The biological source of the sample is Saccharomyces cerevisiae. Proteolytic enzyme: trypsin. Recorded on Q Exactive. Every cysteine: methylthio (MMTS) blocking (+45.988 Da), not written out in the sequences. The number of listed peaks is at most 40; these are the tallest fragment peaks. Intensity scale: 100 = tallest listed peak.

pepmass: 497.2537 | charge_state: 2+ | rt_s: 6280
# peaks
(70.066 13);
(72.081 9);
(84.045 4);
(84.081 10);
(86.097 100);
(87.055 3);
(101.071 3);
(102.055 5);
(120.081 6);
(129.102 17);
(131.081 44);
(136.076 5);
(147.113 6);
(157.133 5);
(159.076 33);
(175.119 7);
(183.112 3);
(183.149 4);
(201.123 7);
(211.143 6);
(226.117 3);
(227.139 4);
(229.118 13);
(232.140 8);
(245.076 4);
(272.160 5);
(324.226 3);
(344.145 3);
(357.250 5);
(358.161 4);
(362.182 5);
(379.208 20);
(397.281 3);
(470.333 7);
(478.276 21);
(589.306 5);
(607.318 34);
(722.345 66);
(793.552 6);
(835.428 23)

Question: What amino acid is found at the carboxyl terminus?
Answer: Arginine, symbol R.

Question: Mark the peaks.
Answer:
175.119  y1
232.140  y2
379.208  y3
478.276  y4
607.318  y5
722.345  y6
835.428  y7
159.076  b2
272.160  b3
362.182  y3-NH3
589.306  y5-H2O
131.081  a2
201.123  int LD-CO
229.118  int LD
245.076  int DE
344.145  int DEV
358.161  int LDE
72.081  imm. V
84.045  imm. E-H2O
86.097  imm. L/I
102.055  imm. E
120.081  imm. F

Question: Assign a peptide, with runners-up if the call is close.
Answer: SALDEVFGR [99%]

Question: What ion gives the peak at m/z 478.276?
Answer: The m/z 478.276 peak is y4, meaning the last 4 residues (VFGR), charge 1+.

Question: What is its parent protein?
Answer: Protein PAL1 (PAL1, Q05518), residues 293 to 301.